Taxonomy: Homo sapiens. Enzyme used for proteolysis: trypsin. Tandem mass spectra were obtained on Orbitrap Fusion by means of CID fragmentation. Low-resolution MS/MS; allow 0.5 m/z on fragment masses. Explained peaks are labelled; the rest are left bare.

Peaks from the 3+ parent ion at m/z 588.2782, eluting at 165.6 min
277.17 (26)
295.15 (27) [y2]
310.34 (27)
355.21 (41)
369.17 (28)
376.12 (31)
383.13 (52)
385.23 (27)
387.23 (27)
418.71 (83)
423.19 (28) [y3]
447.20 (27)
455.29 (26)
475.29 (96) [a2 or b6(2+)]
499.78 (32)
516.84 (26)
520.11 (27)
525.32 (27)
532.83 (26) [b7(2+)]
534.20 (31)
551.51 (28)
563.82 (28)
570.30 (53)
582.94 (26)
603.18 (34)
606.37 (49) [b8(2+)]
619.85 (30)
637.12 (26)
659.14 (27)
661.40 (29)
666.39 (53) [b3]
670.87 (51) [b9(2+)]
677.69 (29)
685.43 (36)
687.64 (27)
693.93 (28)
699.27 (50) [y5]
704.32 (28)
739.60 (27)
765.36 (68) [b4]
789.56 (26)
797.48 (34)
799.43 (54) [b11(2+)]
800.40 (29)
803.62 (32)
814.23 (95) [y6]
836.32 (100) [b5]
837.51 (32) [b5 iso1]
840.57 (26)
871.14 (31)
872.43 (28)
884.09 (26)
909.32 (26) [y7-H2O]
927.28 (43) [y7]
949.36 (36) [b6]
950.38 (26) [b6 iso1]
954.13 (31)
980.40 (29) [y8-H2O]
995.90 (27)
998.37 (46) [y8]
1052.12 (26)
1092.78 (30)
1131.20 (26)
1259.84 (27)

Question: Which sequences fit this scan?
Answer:
#1 [TMT6plex]-LC[Carbamidomethyl]YVALDFEQEM[Oxidation] (99%)

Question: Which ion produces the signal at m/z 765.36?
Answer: m/z 765.36 is due to b4, that is, the first 4 residues (LCYV), charge 1+.

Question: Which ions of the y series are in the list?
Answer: y2, y3, y5, y6, y7 and y8.

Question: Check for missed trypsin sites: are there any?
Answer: None.